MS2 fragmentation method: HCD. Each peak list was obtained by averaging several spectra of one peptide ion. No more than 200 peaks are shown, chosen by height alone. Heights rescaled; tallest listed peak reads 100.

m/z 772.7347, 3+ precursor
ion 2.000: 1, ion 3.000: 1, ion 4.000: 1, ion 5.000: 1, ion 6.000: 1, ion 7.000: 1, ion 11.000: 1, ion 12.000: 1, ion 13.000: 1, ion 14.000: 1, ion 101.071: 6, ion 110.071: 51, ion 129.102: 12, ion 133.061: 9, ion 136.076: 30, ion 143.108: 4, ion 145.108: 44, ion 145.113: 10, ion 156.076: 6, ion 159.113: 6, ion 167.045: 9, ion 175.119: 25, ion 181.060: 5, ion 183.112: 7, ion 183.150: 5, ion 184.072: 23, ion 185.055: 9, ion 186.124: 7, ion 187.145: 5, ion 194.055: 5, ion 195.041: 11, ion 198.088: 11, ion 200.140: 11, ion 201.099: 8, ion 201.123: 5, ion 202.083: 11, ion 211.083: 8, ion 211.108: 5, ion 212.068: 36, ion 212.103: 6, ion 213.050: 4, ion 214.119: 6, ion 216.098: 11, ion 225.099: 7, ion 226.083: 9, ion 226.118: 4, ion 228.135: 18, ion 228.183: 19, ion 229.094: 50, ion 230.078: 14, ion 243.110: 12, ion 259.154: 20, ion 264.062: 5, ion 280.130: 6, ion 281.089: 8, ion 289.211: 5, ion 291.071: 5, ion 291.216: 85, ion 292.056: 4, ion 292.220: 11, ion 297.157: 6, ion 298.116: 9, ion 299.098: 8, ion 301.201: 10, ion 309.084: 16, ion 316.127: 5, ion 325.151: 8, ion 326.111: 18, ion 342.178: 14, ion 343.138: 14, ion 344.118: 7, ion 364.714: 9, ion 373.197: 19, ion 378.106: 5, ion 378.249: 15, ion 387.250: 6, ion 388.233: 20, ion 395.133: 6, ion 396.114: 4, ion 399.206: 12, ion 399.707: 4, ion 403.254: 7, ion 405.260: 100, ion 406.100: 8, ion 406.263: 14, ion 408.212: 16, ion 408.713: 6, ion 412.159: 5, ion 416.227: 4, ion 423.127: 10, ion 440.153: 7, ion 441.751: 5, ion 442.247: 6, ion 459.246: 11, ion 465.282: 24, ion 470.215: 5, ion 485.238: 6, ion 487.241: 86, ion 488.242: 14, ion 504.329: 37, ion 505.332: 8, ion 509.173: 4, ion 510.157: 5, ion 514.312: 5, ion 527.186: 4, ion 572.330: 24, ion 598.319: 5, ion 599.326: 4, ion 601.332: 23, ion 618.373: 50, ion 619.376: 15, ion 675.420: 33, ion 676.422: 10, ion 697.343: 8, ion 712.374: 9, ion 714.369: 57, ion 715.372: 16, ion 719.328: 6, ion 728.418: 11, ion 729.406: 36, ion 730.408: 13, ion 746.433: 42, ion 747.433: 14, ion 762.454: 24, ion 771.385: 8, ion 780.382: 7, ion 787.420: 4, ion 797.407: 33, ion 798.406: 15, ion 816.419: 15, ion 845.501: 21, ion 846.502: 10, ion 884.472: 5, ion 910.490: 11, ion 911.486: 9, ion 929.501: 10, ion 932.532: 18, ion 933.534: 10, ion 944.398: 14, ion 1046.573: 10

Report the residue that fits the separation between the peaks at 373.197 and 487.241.
The gap equals 114.044 and corresponds to asparagine (N), which has a residue mass of 114.043.

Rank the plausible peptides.
(itraq4)-NNNINTLNNNNSVQNVNK(itraq4) (99%)

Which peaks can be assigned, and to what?
y1 291.22, y2 405.26, y3 504.33, y4 618.37, y5 746.43, y6 845.50, y7 932.53, y8 1046.57, b1 259.15, b2 373.20, b3 487.24, b5 714.37, y2-H2O 387.25, y2-NH3 388.23, y5-NH3 729.41, b3-NH3 470.22, b5-NH3 697.34, b6-H2O 797.41, b7-H2O 910.49, a3 459.25, internal NS-H2O 184.07, internal NV-CO 186.12, internal NT-H2O 198.09, internal NI-CO 200.14, internal NN-CO 201.10, internal NS 202.08, internal NV 214.12, internal NT 216.10, internal NI 228.14, internal NN 229.09, internal QN 243.11, internal NNS-H2O 298.12, internal NNS 316.13, internal NNI 342.18, internal NNN 343.14, Q immonium 101.07, whole tag 145.11, y1 isotope 292.22, y2 isotope 406.26, b3 isotope 488.24, y3 isotope 505.33, y4 isotope 619.38, b5 isotope 715.37, y5-NH3 isotope 730.41, y5 isotope 747.43, b6-H2O isotope 798.41, y6 isotope 846.50, b7-H2O isotope 911.49, y7 isotope 933.53

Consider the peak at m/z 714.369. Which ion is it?
At m/z 714.369: b5, corresponding to the first 5 residues (NNNIN), charge 1+.

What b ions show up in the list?
b1, b2, b3 and b5.

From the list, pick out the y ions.
y1, y2, y3, y4, y5, y6, y7 and y8.